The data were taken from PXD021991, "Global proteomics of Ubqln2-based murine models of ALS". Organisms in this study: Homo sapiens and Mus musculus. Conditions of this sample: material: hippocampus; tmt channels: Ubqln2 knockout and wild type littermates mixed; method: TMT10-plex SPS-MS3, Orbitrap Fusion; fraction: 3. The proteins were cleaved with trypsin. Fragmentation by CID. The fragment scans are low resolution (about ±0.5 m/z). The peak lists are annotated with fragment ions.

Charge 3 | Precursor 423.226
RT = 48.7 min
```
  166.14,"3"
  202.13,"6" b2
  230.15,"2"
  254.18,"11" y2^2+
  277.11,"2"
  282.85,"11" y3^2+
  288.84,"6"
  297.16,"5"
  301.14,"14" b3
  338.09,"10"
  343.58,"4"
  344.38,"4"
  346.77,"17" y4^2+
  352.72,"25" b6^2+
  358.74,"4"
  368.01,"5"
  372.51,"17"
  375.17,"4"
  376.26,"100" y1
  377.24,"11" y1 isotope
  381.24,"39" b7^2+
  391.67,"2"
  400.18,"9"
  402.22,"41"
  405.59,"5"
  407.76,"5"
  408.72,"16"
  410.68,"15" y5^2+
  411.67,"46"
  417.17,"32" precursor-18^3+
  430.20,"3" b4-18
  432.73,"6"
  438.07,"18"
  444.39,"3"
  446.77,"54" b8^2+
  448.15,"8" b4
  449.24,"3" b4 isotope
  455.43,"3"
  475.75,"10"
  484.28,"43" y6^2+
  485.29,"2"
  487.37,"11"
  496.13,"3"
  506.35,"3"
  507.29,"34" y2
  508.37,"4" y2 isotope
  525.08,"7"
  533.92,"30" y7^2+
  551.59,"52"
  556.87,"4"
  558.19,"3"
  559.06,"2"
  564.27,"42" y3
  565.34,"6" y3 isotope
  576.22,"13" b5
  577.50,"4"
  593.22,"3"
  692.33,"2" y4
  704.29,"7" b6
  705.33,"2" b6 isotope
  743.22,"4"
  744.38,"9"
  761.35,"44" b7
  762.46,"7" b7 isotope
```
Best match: NSVFQQGMK(+229.16)
Confidence in the match: high, 99%
Mods: a TMT 6/10/11-plex tag on K9; Formula: C52[13C]4H91N14[15N]O16S; Calculated mass: 1266.6593 Da; Explained intensity: 63%; Bonds covered: 7 of 8; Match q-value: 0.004; Precursor neutral mass: 1266.656 Da